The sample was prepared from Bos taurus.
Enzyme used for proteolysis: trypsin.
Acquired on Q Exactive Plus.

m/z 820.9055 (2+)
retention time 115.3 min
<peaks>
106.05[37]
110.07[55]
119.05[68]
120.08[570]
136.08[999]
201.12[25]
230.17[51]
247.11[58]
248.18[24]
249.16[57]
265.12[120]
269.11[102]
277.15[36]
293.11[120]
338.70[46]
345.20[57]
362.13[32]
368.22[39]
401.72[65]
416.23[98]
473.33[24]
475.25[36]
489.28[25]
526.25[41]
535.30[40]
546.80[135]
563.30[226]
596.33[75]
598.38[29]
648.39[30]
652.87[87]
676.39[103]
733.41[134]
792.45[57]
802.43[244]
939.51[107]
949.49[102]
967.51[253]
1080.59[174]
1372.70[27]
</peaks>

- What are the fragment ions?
  y1 at 106.05; y2 at 269.11; b1 at 345.20; b2 at 416.23; b3 at 563.30; b4 at 676.39; b5 at 733.41; b7 at 967.51; b8 at 1080.59; b10 at 1372.70; b6-18 at 802.43; b7-18 at 949.49; a3 at 535.30; a4 at 648.39; a7 at 939.51; int LY-28 at 249.16; int YE-28 at 265.12; int LY at 277.15; int YE at 293.11; imm(F) at 120.08; imm(Y) at 136.08; whole tag at 230.17

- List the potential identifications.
  [TMT6plex]-DAFLGSFLYEYS
Confidence in the match: near certain, 99%

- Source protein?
  Albumin (ALB, P02769), residues 347 to 358.

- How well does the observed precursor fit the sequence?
  Theoretical m/z 820.9059; mass error -0.5 ppm.

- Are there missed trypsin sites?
  Missed cleavages: none.

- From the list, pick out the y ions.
  y1 and y2.